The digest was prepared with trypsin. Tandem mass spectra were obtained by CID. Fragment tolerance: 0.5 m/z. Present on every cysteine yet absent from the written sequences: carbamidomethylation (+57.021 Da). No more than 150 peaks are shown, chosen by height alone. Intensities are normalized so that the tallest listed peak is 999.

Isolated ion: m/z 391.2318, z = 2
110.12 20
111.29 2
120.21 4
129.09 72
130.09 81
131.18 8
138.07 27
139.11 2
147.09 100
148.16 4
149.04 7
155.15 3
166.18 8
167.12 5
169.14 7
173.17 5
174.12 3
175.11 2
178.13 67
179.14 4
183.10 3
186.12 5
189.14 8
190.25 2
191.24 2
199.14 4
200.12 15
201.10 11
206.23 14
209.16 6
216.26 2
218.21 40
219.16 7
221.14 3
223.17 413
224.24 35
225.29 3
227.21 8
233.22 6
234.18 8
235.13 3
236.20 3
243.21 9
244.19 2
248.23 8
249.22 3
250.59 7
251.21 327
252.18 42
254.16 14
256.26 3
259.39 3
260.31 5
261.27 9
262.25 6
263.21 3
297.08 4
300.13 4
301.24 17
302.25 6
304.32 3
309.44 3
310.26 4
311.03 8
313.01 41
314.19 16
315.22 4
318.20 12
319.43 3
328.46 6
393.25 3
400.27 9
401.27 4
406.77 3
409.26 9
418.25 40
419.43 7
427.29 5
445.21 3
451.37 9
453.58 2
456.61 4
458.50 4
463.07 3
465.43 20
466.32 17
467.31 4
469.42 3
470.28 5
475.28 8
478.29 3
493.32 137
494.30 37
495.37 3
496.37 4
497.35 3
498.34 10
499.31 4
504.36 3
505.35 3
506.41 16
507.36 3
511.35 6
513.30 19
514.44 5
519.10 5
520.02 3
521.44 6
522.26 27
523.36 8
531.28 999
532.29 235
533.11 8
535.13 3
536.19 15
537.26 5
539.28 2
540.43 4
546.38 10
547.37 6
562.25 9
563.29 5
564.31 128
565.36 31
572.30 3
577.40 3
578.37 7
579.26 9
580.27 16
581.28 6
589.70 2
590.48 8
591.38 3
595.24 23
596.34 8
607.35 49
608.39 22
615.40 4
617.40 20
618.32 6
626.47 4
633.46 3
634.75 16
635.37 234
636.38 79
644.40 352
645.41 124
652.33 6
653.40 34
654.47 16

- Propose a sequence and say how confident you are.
  1. HILEAAK, secure

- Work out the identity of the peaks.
  147.09 is y1+; 218.21 is y2+; 418.25 is y4+; 531.28 is y5+; 644.40 is y6+; 251.21 is b2+; 493.32 is b4+; 564.31 is b5+; 635.37 is b6+; 129.09 is y1-H2O+; 130.09 is y1-NH3+; 617.40 is b6-H2O+; 223.17 is a2+; 607.35 is a6+; 419.43 is y4+ iso1; 494.30 is b4+ iso1; 532.29 is y5+ iso1; 565.36 is b5+ iso1; 618.32 is b6-H2O+ iso1; 636.38 is b6+ iso1; 645.41 is y6+ iso1

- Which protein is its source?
  Response regulator (B9G79_09925, A0A1Z3N8R7, Bdellovibrio bacteriovorus), residues 99 to 105 (not unique: other genes encoding it, 3).

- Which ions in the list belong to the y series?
  y1, y2, y4, y5 and y6.

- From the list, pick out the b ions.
  b2, b4, b5 and b6.

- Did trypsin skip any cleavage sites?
  No, none.